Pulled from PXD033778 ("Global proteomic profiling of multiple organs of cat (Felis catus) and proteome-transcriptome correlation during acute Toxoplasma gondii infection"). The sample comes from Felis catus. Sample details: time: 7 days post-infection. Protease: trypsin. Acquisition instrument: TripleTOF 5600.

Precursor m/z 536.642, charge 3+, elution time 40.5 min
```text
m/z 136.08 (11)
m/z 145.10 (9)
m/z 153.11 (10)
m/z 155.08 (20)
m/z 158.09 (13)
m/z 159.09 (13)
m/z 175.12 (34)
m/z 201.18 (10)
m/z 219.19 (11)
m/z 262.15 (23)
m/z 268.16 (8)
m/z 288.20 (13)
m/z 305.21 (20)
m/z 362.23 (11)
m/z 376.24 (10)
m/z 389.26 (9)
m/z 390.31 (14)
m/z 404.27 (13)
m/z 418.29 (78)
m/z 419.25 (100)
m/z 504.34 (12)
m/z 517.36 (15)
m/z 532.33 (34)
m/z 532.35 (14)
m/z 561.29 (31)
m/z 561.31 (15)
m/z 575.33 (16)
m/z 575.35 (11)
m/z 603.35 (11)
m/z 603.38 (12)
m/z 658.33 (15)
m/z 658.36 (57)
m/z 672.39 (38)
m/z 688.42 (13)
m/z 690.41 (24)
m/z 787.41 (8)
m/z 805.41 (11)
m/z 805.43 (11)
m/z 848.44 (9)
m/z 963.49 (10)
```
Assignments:
175.12,y1
262.15,y2
561.29,y5
658.36,y6
805.41,y7
419.25,b1
532.33,b2
603.38,b3
690.41,b4
158.09,y1-17
787.41,y7-18
672.39,b4-18
504.34,a2
155.08,internal-PG
268.16,internal-PGI
Call: (itraq8)-NIASIFPGIESR (confidence 0.99)
PTMs: an iTRAQ 8-plex tag on the N-terminus
Bond coverage: 9 of 11
Protein match: Peptidase metallopeptidase domain-containing protein (MMP8, A0ABI7YIB1)
Organism: Felis catus
Precursor neutral mass: 1606.904 Da